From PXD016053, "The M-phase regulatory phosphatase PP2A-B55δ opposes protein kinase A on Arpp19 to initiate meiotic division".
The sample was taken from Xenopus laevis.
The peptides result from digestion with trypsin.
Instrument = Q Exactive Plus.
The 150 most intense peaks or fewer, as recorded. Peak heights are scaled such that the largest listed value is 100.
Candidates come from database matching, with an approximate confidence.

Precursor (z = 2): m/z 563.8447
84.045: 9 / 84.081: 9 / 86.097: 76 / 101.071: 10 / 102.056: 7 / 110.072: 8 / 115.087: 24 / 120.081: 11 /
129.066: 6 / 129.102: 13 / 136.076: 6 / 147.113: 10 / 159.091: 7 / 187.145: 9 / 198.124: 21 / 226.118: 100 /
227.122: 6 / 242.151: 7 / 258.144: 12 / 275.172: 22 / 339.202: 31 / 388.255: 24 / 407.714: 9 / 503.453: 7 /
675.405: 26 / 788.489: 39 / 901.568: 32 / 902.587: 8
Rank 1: PQILSSILQK (prob. 99%)
Calculated mass: 1125.6758 Da
Precursor error: -0.8 ppm
Matched intensity: 81%
Cleavages seen: 6 of 9
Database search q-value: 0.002
Neutral mass: 1125.675 Da
Residues whose order the peaks leave open: P1-Q2, S5-I7
Fragment annotation: 147.113 [y1], 275.172 [y2], 388.255 [y3], 675.405 [y6], 788.489 [y7], 901.568 [y8], 226.118 [b2], 339.202 [b3], 129.102 [y1-18], 258.144 [y2-17], 198.124 [a2], 242.151 [internal-QI], 84.045 [imm. Q-17], 84.081 [imm. K-17], 86.097 [imm. L/I], 101.071 [imm. Q], 227.122 [b2 M+1]